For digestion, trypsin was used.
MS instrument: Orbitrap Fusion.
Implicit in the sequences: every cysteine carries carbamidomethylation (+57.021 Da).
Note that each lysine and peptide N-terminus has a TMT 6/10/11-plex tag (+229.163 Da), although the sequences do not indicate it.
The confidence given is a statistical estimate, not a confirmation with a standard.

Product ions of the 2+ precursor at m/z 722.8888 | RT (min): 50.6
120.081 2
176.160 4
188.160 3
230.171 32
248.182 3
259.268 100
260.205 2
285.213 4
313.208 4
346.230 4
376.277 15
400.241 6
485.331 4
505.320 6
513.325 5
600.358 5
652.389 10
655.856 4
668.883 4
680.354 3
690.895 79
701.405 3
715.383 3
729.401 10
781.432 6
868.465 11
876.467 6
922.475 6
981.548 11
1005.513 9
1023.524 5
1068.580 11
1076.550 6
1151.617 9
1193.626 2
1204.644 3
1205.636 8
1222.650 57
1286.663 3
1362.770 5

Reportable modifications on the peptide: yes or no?
Yes. To report: oxidation on M1.

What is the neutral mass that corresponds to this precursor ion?
In daltons, 1443.763, from (m/z − 1.00728) × 2.

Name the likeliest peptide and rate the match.
M[Oxidation]SLSEFEK, 99%

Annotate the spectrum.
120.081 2 imm(F)
176.160 4 unassigned
188.160 3 unassigned
230.171 32 whole tag
248.182 3 unassigned
259.268 100 unassigned
260.205 2 unassigned
285.213 4 unassigned
313.208 4 unassigned
346.230 4 unassigned
376.277 15 y1
400.241 6 b2-CH4SO
485.331 4 unassigned
505.320 6 y2
513.325 5 b3-CH4SO
600.358 5 b4-CH4SO
652.389 10 y3
655.856 4 unassigned
668.883 4 unassigned
680.354 3 unassigned
690.895 79 precursor-CH4SO++
701.405 3 unassigned
715.383 3 unassigned
729.401 10 b5-CH4SO
781.432 6 y4
868.465 11 y5
876.467 6 b6-CH4SO
922.475 6 unassigned
981.548 11 y6
1005.513 9 b7-CH4SO
1023.524 5 unassigned
1068.580 11 y7
1076.550 6 unassigned
1151.617 9 unassigned
1193.626 2 unassigned
1204.644 3 unassigned
1205.636 8 unassigned
1222.650 57 unassigned
1286.663 3 unassigned
1362.770 5 unassigned

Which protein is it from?
DNA topoisomerase 4 subunit A (parC, Q45066), residues 718 to 725.

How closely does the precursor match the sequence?
Calculated m/z: 722.8915; error: -3.8 ppm.

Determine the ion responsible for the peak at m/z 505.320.
The peak at m/z 505.320 comes from y2, that is, the last 2 residues (EK), charge 1+.